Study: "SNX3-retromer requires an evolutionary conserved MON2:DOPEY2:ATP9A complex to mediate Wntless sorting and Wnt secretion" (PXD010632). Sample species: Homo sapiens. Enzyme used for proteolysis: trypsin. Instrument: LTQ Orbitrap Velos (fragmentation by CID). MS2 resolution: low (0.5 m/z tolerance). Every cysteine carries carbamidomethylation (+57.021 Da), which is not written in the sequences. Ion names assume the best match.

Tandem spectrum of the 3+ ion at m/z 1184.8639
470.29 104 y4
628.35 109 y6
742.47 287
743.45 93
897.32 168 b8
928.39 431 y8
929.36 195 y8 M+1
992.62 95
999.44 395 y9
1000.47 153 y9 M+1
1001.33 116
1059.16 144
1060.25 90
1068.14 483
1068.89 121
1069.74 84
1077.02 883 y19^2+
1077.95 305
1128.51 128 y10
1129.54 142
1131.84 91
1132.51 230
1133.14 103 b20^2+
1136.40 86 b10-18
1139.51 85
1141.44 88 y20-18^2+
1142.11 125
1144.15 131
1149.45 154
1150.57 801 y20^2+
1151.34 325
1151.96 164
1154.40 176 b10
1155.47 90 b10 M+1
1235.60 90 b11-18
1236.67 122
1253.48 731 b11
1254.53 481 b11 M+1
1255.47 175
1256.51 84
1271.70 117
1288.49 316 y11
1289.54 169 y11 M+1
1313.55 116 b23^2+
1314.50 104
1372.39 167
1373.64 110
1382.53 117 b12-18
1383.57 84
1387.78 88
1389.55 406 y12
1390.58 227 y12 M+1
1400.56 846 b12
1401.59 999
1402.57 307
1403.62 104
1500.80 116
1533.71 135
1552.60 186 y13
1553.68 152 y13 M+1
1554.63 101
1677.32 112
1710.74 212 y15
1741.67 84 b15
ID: GTQHSLCIQEVFPEDTGTYTCEAWNSAGEVR(+10.01)
Reliability: confident, 99%
Calculated monoisotopic mass: 3551.5597 Da
Share of listed intensity explained: 57%
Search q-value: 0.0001
Species: Homo sapiens
Residues the ladder does not order: G1-I8, Q9-E10, P13-D15, G17-T18, W24-N25, S26-A27, G28-R31